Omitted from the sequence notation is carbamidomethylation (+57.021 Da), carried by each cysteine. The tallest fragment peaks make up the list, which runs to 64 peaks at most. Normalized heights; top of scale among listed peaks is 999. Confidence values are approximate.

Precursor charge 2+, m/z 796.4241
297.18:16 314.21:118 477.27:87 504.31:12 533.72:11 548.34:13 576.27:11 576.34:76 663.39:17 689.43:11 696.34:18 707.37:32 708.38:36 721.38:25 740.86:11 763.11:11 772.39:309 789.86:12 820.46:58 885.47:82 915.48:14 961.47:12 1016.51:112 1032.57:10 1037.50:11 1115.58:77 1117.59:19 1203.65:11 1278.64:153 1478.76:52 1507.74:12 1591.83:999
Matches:
1. LK(lac)YVMLPVADQDK (75%)
Neutral mass: 1590.834 Da
Ion assignments: 297.18 b2-NH3, 314.21 b2, 477.27 b3, 576.27 y5, 576.34 b4, 707.37 b5, 772.39 y7, 820.46 b6, 885.47 y8, 1016.51 y9, 1115.58 y10, 1278.64 y11, 1478.76 y12, 1591.83 prec

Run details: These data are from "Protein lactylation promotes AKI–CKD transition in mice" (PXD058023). The sample comes from Mus musculus. Sample details: material: kidney. Cleavage enzyme: trypsin. Acquisition was done on timsTOF Pro. Fragment peaks have been charge-reduced to 1+ wherever their charge could be determined.